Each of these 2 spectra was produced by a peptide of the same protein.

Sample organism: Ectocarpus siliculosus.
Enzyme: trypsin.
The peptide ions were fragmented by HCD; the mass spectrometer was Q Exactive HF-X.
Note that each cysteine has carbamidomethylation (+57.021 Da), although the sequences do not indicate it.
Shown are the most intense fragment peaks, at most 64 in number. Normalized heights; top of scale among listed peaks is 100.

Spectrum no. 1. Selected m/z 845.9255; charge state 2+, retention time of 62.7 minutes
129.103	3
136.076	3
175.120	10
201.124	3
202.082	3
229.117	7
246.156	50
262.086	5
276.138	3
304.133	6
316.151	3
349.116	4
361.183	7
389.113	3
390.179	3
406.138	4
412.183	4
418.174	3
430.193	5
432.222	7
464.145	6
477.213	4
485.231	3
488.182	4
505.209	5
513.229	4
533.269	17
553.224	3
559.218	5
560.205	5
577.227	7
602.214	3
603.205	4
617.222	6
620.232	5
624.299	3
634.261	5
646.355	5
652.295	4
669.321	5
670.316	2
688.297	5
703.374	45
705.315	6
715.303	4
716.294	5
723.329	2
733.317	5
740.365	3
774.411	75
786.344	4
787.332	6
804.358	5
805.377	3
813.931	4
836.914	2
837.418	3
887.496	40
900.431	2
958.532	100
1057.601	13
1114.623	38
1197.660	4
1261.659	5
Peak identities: 175.12 [y1+]; 201.12 [a2+]; 202.08 [SN internal]; 229.12 [b2+]; 246.16 [y2+]; 262.09 [NM(ox) internal]; 304.13 [M(ox)GV internal]; 316.15 [b3+]; 349.12 [SNM(ox) internal]; 361.18 [y3+]; 406.14 [SNM(ox)G internal]; 412.18 [b4-H2O+]; 418.17 [NM(ox)GV internal]; 430.19 [b4+]; 432.22 [y4+]; 464.15 [DSNM(ox) internal]; 513.23 [b5-CH4SO+]; 533.27 [y5+]; 559.22 [b5-H2O+]; 560.21 [b5-NH3+]; 577.23 [b5+]; 617.22 [b6-NH3+]; 646.36 [y6+]; 669.32 [b7-CH4SO+]; 703.37 [y7+]; 715.30 [b7-H2O+]; 716.29 [b7-NH3+]; 733.32 [b7+]; 774.41 [y8+]; 786.34 [b8-H2O+]; 787.33 [b8-NH3+]; 804.36 [b8+]; 813.93 [parent-CH4SO++]; 836.91 [parent-H2O++]; 837.42 [parent-NH3++]; 887.50 [y9+]; 958.53 [y10+]; 1057.60 [y11+]; 1114.62 [y12+]; 1197.66 [y13-CH4SO+]; 1261.66 [y13+]
Proposed peptide: LDSNM(ox)GVAIAGLTADAR (99%)

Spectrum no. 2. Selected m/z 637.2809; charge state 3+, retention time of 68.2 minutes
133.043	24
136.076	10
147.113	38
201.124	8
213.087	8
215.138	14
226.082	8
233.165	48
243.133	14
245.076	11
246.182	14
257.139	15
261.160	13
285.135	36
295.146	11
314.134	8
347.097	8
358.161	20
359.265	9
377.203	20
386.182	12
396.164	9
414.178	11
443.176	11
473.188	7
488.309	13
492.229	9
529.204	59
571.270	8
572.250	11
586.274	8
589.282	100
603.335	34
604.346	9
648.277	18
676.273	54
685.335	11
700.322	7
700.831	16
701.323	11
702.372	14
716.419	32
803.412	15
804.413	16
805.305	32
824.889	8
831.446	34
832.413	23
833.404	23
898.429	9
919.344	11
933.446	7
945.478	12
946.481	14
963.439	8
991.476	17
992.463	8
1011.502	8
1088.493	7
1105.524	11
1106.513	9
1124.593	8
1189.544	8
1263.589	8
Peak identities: 133.04 [imm C(cam)]; 147.11 [y1+]; 215.14 [EL-CO internal]; 243.13 [EL internal]; 245.08 [ED internal]; 246.18 [y2+]; 257.14 [a2+]; 285.14 [b2+]; 358.16 [LDE internal]; 359.27 [y3+]; 386.18 [a3+]; 396.16 [b3-H2O+]; 414.18 [b3+]; 473.19 [DLDE internal]; 488.31 [y4+]; 529.20 [b4+]; 603.34 [y5+]; 648.28 [a5+]; 676.27 [b5+]; 716.42 [y6+]; 831.45 [y7+]; 991.48 [y8+]; 1088.49 [y9-NH3+]; 1105.52 [y9+]
Proposed peptide: HFEDFENCDLDELVK (99%)
Likely co-fragmented peptide: LFTFHADICTLPDTEK, 3+, precursor 636.64. Ions: 261.16 [b2+]; 377.20 [y3+]; 492.23 [y4+]; 589.28 [y5+]; 803.41 [y7+]; 945.48 [b8+]; 963.44 [y8+]

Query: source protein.
Proteasome subunit alpha type (Esi_0022_0053, D8LID9).

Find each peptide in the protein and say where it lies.
LDSNMGVAIAGLTADAR (66-82), HFEDFENCDLDELVK (175-189).

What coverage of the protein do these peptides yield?
Residues covered: 32; residues in the protein: 263; coverage: 12%.